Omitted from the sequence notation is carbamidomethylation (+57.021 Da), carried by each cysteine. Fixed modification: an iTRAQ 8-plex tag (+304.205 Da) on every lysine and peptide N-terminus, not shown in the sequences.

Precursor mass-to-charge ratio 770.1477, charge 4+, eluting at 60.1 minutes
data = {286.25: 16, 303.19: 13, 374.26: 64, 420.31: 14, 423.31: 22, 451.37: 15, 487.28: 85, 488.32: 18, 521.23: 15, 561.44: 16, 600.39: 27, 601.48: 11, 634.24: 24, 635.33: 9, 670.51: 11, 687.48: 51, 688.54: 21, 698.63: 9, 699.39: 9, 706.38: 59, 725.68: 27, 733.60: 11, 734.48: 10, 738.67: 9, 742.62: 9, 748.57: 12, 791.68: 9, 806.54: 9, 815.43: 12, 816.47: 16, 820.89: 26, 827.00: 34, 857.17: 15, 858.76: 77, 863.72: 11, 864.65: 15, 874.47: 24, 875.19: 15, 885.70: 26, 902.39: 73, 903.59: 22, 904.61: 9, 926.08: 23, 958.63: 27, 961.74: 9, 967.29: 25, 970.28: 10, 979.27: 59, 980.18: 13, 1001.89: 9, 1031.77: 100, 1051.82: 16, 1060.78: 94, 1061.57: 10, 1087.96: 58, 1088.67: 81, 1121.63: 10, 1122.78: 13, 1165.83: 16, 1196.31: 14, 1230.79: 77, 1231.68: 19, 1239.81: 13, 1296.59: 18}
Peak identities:
| m/z | ion |
|---|---|
| 303.19 | y2 |
| 374.26 | y3 |
| 487.28 | y4 |
| 600.39 | y5 |
| 687.48 | y6 |
| 816.47 | y7 |
| 806.54 | y13 2+ |
| 857.17 | y14 2+ |
| 979.27 | y16 2+ |
| 1060.78 | y17 2+ |
| 1165.83 | y19 2+ |
| 420.31 | b1 |
| 521.23 | b2 |
| 748.57 | b4 |
| 958.63 | b6 |
| 1121.63 | b7 |
| 885.70 | b12 2+ |
| 967.29 | b13 2+ |
| 1031.77 | b14 2+ |
| 1087.96 | b15 2+ |
| 1196.31 | b17 2+ |
| 1239.81 | b18 2+ |
| 1122.78 | b16-H2O 2+ |
| 1230.79 | b18-H2O 2+ |
| 488.32 | y4 13C |
| 601.48 | y5 13C |
| 688.54 | y6 13C |
ID: DTINPLYDETFRYEISESLLAQR
Assignment confidence: near certain, 99%
PTMs: only the fixed ones; Share of listed intensity explained: 53%; Bond coverage: 17 of 22; Neutral mass: 3076.562 Da; Order not shown by the fragments: I3-N4, P5-L6, D8-E9, F11-R12, Q22-R23

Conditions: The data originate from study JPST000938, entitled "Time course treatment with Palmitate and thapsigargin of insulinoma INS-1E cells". Material from Rattus rattus was analysed. Sample conditions: material: INS-1E insulinoma cells; strain: INS-1E. The proteins were cleaved with trypsin. Fragmentation was carried out by CID, with LTQ Orbitrap Velos as the instrument. Fragments were measured at unit resolution, so match them within 0.5 m/z.